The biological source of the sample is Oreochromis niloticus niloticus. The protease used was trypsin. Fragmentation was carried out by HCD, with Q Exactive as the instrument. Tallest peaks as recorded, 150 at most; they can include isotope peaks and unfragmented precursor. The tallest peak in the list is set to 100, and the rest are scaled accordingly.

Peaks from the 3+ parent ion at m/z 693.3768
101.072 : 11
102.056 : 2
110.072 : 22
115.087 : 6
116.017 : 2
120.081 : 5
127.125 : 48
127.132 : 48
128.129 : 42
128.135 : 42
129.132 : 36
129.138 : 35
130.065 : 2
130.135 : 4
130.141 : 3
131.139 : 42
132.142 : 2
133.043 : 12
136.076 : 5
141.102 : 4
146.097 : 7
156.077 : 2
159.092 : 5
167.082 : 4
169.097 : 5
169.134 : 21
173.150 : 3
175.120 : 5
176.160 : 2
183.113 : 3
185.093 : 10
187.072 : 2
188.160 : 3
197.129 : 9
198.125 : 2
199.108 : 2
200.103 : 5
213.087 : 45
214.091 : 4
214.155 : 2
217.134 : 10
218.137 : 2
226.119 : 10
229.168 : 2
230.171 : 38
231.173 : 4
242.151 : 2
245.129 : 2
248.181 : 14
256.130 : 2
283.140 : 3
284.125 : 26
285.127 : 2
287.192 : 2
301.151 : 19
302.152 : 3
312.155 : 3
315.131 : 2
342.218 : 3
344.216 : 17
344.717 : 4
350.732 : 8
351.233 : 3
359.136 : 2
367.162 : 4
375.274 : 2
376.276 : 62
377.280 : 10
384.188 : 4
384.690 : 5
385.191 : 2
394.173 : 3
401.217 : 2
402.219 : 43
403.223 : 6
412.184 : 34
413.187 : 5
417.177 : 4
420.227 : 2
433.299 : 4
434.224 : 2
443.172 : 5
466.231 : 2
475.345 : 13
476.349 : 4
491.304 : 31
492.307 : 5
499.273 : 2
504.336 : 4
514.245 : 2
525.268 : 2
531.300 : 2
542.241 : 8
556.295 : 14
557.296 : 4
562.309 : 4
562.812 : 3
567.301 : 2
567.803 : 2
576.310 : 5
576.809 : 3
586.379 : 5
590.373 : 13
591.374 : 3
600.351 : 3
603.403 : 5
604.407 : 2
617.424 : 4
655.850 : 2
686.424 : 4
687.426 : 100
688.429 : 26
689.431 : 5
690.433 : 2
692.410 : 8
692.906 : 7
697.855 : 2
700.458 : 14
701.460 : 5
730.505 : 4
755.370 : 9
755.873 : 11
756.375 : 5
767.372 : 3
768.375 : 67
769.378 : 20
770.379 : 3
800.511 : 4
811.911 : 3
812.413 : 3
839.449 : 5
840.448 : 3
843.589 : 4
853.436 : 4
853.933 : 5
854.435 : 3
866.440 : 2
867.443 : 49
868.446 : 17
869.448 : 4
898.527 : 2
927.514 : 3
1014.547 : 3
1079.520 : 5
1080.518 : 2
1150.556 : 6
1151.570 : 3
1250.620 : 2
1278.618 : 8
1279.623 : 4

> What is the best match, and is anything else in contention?
- [TMT6plex]-GDPGPDVPDAQIPVDK[TMT6plex]	very strong

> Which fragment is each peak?
376.28 -> y1 | 491.30 -> y2 | 590.37 -> y3 | 687.43 -> y4 | 344.22 -> y4(2+) | 800.51 -> y5 | 287.19 -> b1 | 402.22 -> b2 | 499.27 -> b3 | 556.30 -> b4 | 768.38 -> b6 | 867.44 -> b7 | 1079.52 -> b9 | 1150.56 -> b10 | 1278.62 -> b11 | 839.45 -> a7 | 1250.62 -> a11 | 169.13 -> internal-VP-28 | 185.09 -> internal-DP-28 | 187.07 -> internal-DA | 197.13 -> internal-VP | 200.10 -> internal-AQ | 213.09 -> internal-DP | 214.16 -> internal-QI-28 | 242.15 -> internal-QI | 284.13 -> internal-PDA | 312.16 -> internal-PDV | 315.13 -> internal-DAQ | 367.16 -> internal-DPGP | 412.18 -> internal-PDAQ | 466.23 -> internal-PGPDV | 525.27 -> internal-PDAQI | 101.07 -> imm(Q) | 230.17 -> tag ion | 127.13 -> tag reporter | 127.13 -> tag reporter | 128.13 -> tag reporter | 128.14 -> tag reporter | 129.13 -> tag reporter | 129.14 -> tag reporter | 130.14 -> tag reporter | 130.14 -> tag reporter | 131.14 -> tag reporter | 132.14 -> tag reporter 13C | 214.09 -> internal-DP 13C | 231.17 -> tag ion 13C | 285.13 -> internal-PDA 13C | 344.72 -> y4(2+) 13C | 377.28 -> y1 13C | 403.22 -> b2 13C | 413.19 -> internal-PDAQ 13C | 492.31 -> y2 13C | 557.30 -> b4 13C | 591.37 -> y3 13C | 688.43 -> y4 13C | 689.43 -> y4 13C2 | 690.43 -> y4 13C3 | 769.38 -> b6 13C | 770.38 -> b6 13C2 | 840.45 -> a7 13C | 868.45 -> b7 13C | 869.45 -> b7 13C2 | 1080.52 -> b9 13C | 1151.57 -> b10 13C | 1279.62 -> b11 13C

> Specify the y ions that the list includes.
y1, y2, y3, y4 and y5.

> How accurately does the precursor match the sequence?
Theoretical m/z = 693.3772, thus error = -0.6 ppm.